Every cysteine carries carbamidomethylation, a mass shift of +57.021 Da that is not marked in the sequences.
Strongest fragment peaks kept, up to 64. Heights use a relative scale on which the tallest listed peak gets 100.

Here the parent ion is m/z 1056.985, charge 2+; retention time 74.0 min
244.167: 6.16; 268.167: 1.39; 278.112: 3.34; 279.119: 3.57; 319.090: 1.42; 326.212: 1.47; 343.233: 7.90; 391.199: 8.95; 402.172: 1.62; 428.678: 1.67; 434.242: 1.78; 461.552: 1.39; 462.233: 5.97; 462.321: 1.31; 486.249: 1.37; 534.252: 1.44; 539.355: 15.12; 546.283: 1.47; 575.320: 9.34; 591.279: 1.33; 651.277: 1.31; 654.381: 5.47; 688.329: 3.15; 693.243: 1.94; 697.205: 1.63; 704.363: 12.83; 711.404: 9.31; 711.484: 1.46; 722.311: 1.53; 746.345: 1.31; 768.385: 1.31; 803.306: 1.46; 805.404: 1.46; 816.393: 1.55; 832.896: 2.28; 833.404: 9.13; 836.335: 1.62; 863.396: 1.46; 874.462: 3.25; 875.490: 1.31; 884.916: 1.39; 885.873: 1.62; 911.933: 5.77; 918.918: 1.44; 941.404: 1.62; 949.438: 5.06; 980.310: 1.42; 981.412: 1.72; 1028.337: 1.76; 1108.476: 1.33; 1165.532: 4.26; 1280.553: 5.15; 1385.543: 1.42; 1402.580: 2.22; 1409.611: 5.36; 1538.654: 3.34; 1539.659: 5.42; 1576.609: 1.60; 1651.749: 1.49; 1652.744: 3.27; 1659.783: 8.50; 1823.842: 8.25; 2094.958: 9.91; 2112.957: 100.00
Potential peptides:
  YNLALEEDCMYGDPVVPK	secure
Formula: C93H141N21O31S2 | Intensity explained: 71% | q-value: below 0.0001 | Protein match: Cathepsin Z (ctsz, A0A8C9WX67) | Residues: 320-337 | Stretches of unproven order: Y1-N2, P14-V15, P17-K18
Fragment matches: 244.17 y2, 278.11 b2, 326.21 y3-17, 343.23 y3, 391.20 b3, 434.24 a4, 462.23 b4, 539.36 y5, 575.32 b5, 654.38 y6, 704.36 b6, 711.40 y7, 805.40 a7, 816.39 b7-17, 833.40 b7, 874.46 y8, 1108.48 b9, 1165.53 y10, 1280.55 y11, 1385.54 b11-17, 1402.58 b11, 1409.61 y12, 1538.65 y13, 1539.66 y13 isotope, 1651.75 y14, 2112.96 precursor

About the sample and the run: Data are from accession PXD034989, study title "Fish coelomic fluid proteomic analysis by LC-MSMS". The digest was prepared with trypsin. Spectra were acquired on timsTOF Pro.